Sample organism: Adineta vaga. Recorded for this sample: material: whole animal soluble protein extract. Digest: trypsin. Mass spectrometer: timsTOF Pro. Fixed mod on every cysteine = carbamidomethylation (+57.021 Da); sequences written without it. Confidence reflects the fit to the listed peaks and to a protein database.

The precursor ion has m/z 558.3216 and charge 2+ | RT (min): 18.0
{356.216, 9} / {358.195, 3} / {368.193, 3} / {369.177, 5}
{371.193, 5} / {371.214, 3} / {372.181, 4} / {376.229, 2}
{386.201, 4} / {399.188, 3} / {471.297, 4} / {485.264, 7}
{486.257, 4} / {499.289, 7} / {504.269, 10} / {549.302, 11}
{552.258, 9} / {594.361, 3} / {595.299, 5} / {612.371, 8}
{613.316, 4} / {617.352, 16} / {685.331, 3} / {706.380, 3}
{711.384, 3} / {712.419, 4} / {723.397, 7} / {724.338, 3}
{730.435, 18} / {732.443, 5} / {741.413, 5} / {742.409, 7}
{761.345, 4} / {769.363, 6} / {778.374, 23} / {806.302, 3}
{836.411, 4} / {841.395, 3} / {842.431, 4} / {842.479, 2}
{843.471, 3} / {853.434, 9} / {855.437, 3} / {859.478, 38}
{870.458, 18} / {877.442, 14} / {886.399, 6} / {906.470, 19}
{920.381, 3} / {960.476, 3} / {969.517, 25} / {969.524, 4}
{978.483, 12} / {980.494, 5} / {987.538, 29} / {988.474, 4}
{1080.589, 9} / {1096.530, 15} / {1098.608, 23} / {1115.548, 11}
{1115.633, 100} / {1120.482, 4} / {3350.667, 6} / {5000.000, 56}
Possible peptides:
1. KQELIEEVK: confident, 99%
Chemical formula: C49H86N12O17 | Calculated monoisotopic mass: 1114.6234 Da | Mass error: +4.7 ppm | Bonds covered: 8 of 8 | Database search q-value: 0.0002 | Residues whose order the peaks leave open: none
Peaks accounted for:
  1115.633 prec+
  859.478 y_7+
  987.538 y_8+
  730.435 y_6+
  870.458 b_7+
  617.352 y_5+
  504.269 y_4+
  356.216 int ELI
  853.434 b_7-NH3+
  612.371 b_5+
  485.264 b_8++
  499.289 b_4+
  723.397 b_6-H2O+
  371.193 int QEL
  741.413 b_6+
  369.177 b_3-NH3+
  486.257 y_4-H2O+
  386.201 b_3+
  969.524 b_8+
  471.297 a_4+
  712.419 y_6-H2O+
  594.361 b_5-H2O+
  368.193 b_3-H2O+
  358.195 y_3-NH3+
  371.214 b_6++